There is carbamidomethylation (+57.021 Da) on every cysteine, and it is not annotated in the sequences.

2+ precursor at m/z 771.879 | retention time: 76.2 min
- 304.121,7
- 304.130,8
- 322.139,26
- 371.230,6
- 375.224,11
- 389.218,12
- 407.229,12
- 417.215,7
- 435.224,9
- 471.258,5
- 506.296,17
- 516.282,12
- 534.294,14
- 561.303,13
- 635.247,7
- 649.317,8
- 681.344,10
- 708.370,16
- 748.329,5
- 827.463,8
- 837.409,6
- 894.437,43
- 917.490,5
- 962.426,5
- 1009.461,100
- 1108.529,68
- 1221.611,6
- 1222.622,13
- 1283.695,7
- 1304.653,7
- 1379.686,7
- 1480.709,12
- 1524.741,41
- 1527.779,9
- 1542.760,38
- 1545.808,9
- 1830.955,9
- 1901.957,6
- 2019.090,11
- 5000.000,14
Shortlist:
  YGTLVDGEFWLDK | 99%
Monoisotopic mass: 1541.7402 Da | Intensity explained: 64% | Cleavages seen: 9 of 12 | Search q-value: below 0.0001
Interpreted peaks:
  375.224 y3
  561.303 y4
  708.370 y5
  837.409 y6
  894.437 y7
  1009.461 y8
  1108.529 y9
  1221.611 y10
  1379.686 y12
  322.139 b3
  435.224 b4
  534.294 b5
  649.317 b6
  1304.653 y11-H2O
  681.344 y12-H2O++
  304.130 b3-H2O
  417.215 b4-H2O
  516.282 b5-H2O
  407.229 a4
  506.296 a5
  371.230 internal GTLV

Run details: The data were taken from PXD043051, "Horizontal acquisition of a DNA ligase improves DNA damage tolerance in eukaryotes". Species: Adineta vaga. Recorded for this sample: material: whole animal soluble protein extract. Cleaved with trypsin. Instrument = timsTOF Pro.